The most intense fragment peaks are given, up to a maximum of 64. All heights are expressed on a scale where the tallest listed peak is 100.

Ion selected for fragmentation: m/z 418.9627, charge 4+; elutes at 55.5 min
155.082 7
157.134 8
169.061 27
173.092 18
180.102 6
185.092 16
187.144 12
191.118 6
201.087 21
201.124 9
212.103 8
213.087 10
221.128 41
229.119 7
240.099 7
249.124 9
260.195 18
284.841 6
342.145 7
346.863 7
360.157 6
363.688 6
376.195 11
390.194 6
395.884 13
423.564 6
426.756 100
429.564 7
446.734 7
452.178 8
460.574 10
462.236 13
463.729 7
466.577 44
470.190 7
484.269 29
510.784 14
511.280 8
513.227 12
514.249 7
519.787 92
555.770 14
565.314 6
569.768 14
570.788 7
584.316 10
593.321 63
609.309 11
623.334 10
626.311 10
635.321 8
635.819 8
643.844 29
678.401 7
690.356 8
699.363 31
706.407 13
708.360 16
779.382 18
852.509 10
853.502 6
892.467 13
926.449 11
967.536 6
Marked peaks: y2 +LK at 260.195, y3 2+ +I at 187.144, y7 at 852.509, y7 2+ at 426.756, y7 3+ at 284.841, y8 +D at 967.536, y8 2+ at 484.269, y9 2+ +A at 519.787, y9 3+ at 346.863, y10 2+ +F at 593.321, y10 3+ at 395.884, y11 2+ +T at 643.844, y11 3+ at 429.564, y12 2+ +E at 708.360, y9-H2O 2+ at 510.784, y9-NH3 2+ at 511.280, y10-H2O 2+ at 584.316, y11-NH3 2+ at 635.321, y12-H2O 2+ at 699.363, b2-H2O at 169.061, b3-H2O at 240.099, b5-H2O at 470.190, internal-AE-CO at 173.092, internal-AE at 201.087, internal-TF-CO at 221.128, internal-TF at 249.124, y11-NH3 2+ M+1 at 635.819
Rank 1: EGAETFADHREGILK (99%)
Mods: none; Monoisotopic mass: 1671.8216 Da; Share of listed intensity explained: 62%; Bond coverage: 8 of 14; Taxon: Mus musculus; Measured neutral mass: 1671.822 Da

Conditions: Taxonomy: Mus musculus. Digestion protease: trypsin. Instrument: Orbitrap Exploris 480 (fragmentation by HCD).